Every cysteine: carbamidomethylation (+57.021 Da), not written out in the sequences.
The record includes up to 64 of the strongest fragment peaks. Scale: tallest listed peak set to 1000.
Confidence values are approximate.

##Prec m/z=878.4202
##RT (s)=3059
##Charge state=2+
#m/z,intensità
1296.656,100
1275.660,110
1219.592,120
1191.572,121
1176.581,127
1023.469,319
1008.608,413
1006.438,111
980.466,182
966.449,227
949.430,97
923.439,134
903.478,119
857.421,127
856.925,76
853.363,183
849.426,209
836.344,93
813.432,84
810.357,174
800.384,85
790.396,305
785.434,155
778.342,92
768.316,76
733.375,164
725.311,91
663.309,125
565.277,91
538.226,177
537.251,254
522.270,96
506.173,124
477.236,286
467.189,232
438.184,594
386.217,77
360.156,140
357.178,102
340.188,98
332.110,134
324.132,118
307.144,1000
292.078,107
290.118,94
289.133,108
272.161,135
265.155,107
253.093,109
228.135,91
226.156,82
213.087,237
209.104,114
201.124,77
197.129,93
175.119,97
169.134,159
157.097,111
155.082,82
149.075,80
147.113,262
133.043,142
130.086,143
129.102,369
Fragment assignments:
- a1, 129.102
- y1-NH3, 130.086
- immonium C(cam), 133.043
- y1, 147.113
- internal GP, 155.082
- b1, 157.097
- internal PV-CO, 169.134
- internal PV, 197.129
- internal DH, 253.093
- y2-H2O, 289.133
- y2-NH3, 290.118
- internal MC, 292.078
- y2, 307.144
- y3, 438.184
- y4, 537.251
- b5, 565.277
- b6, 725.311
- y6, 733.375
- y7, 790.396
- y14²⁺, 800.384
- b7-NH3, 836.344
- b7, 853.363
- y8, 903.478
- b8-NH3, 949.430
- b8, 966.449
- b9-NH3, 1006.438
- b9, 1023.469
- y10, 1191.572
- b11, 1219.592
Possible sequences:
  [+43.0058]-LVGDHCQLGPVVMCK (secure)
Formula: C73H122N22O22S3; Theoretical neutral mass: 1754.8266 Da; Explained intensity: 55%; Cleavages seen: 10 of 14; Protein match: Regulator of nonsense transcripts 1 (UPF1, Q92900); Order not shown by the fragments: V2-H5, P10-V11

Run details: Species sampled: Homo sapiens. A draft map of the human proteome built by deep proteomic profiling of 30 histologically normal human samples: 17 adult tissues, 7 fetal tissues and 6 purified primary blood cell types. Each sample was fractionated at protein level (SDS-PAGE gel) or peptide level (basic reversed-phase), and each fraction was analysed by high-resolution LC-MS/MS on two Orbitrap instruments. Sample details: clinical group: histologically normal; time: adult; material: monocytes; extract: basic reversed-phase peptide fractionation; method: basic reversed-phase fractionation, LTQ Orbitrap Elite; fraction: 25. The experiment used HCD for fragmentation.